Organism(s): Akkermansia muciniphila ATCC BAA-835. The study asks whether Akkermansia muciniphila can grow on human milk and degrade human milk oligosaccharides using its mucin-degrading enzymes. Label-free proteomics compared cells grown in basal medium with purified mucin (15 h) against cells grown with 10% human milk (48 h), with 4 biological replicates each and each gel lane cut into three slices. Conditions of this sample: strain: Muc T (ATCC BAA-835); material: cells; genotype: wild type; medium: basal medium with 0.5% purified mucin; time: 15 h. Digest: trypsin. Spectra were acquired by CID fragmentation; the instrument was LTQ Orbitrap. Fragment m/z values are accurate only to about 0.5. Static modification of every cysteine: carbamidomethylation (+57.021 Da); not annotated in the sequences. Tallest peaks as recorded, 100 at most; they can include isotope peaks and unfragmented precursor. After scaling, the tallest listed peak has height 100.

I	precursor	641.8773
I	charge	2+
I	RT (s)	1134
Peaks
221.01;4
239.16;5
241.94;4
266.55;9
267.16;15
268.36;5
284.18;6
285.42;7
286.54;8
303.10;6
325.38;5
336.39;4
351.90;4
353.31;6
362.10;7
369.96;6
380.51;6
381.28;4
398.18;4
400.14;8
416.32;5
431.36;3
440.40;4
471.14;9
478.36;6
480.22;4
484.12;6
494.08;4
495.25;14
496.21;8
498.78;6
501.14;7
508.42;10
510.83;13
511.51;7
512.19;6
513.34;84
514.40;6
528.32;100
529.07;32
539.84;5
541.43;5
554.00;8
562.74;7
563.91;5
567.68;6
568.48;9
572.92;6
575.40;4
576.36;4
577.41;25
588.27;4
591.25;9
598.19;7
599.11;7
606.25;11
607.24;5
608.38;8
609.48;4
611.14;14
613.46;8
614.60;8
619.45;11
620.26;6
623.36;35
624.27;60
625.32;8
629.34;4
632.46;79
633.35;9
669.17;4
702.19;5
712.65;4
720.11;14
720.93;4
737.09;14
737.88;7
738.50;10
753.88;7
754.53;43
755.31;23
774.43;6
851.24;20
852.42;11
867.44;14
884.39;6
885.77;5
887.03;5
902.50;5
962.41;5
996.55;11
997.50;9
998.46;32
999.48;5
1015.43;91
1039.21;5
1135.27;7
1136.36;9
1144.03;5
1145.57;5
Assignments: 303.10 [y2+]; 431.36 [y3+]; 528.32 [y4+]; 754.53 [y6+]; 867.44 [y7+]; 996.55 [y8+]; 591.25 [y10++]; 529.07 [b5+]; 1136.36 [b10+]; 554.00 [y9-H2O++]; 398.18 [b4-H2O+]; 512.19 [b5-NH3+]; 962.41 [b9-H2O+]; 624.27 [b6-H2O+ or y5-NH3+]; 632.46 [prec-H2O++]; 997.50 [y8+ M+1]
Peptide: TGQEIILPQRK
Estimated confidence: very high, 99%
PTMs: none
Theoretical neutral mass: 1281.7405 Da
Error: -0.3 ppm
Intensity explained: 32%
Cleavages seen: 8 of 10
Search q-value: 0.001
Organism: Akkermansia muciniphila